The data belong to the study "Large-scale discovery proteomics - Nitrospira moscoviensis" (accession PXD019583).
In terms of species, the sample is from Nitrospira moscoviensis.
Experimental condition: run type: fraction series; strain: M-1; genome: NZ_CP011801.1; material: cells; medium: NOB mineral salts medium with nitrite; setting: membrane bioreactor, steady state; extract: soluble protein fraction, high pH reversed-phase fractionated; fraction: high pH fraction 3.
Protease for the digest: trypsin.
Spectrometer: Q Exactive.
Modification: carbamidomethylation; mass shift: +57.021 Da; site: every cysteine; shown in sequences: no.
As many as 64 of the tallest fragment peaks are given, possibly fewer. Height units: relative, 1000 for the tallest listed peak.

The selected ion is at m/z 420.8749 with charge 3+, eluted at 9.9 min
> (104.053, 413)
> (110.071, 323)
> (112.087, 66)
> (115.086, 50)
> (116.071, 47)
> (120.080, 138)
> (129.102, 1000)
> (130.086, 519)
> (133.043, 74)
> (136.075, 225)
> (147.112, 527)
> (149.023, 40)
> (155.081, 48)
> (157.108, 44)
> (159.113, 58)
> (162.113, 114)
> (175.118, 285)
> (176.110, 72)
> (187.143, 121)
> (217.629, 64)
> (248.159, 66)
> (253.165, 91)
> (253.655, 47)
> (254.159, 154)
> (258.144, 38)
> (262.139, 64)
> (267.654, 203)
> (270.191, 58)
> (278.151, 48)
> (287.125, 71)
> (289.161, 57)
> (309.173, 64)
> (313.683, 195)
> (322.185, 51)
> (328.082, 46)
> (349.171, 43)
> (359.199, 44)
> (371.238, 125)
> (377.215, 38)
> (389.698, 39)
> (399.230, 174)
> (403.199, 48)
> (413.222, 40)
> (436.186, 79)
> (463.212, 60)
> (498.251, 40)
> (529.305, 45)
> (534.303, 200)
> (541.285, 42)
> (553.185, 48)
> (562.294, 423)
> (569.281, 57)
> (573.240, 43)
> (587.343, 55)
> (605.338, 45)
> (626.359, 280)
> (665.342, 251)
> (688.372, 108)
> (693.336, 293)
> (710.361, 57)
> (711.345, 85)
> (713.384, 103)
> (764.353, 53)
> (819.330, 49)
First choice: TLRYPGHCEK, very high, 99%
Chemical formula: C54H85N17O16S | Theoretical neutral mass: 1259.6081 Da | Mass error: -4.1 ppm | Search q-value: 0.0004 | Protein's organism: Nitrospira moscoviensis | Measured neutral mass: 1259.603 Da | Order taken from the database: T1-R3, P5-G6, C8-E9
Fragment assignments: 147.11 y1, 436.19 y3, 573.24 y4, 287.13 y4^2, 371.24 b3, 534.30 b4, 267.65 b4^2, 688.37 b6, 413.22 b7^2, 129.10 y1-H2O, 130.09 y1-NH3, 258.14 y2-H2O, 187.14 a2, 110.07 imm(H), 112.09 imm(R-NH3), 133.04 imm(C(cam)), 136.08 imm(Y)